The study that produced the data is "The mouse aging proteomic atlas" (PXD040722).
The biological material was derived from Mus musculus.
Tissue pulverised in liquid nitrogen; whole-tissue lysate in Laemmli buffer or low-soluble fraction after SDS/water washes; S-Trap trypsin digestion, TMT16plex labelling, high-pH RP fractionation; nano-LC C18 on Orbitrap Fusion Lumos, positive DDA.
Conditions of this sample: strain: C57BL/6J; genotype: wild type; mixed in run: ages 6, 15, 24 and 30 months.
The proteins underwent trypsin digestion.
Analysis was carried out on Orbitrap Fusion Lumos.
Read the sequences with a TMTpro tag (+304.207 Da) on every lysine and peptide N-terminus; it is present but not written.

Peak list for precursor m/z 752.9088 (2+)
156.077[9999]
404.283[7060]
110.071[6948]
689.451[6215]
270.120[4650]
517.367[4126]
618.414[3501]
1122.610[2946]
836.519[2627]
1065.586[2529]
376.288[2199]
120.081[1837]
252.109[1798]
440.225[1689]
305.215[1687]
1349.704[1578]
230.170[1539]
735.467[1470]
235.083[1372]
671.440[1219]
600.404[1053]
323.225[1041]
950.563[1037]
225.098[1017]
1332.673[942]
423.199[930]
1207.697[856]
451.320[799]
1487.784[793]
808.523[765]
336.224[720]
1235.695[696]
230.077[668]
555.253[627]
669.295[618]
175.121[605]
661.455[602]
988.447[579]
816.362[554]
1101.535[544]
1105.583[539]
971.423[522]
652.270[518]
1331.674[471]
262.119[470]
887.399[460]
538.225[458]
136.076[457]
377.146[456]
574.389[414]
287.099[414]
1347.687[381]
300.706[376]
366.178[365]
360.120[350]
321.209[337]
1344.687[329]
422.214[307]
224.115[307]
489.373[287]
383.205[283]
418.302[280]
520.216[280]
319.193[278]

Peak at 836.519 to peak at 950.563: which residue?
Measured gap 114.044 versus residue mass 114.043: a match to asparagine (N).

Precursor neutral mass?
Neutral mass = 2 × (m/z − 1.00728) = 1503.803 Da.

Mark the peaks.
156.077 y1
270.120 y2
383.205 y3
440.225 y4
555.253 y5
669.295 y6
816.362 y7
887.399 y8
988.447 y9
1101.535 y10
404.283 b1
517.367 b2
618.414 b3
689.451 b4
836.519 b5
950.563 b6
1065.586 b7
1122.610 b8
1235.695 b9
252.109 y2-H2O
366.178 y3-NH3
422.214 y4-H2O
423.199 y4-NH3
538.225 y5-NH3
652.270 y6-NH3
971.423 y9-NH3
600.404 b3-H2O
671.440 b4-H2O
1105.583 b8-NH3
376.288 a1
489.373 a2
661.455 a4
808.523 a5
1207.697 a9
230.077 int(ND)
262.119 int(FN)
287.099 int(NDG)
377.146 int(FND)
110.071 Imm-H
120.081 Imm-F
305.215 whole tag

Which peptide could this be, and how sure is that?
  VITAFNDGLNH | 99%

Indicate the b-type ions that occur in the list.
b1, b2, b3, b4, b5, b6, b7, b8 and b9.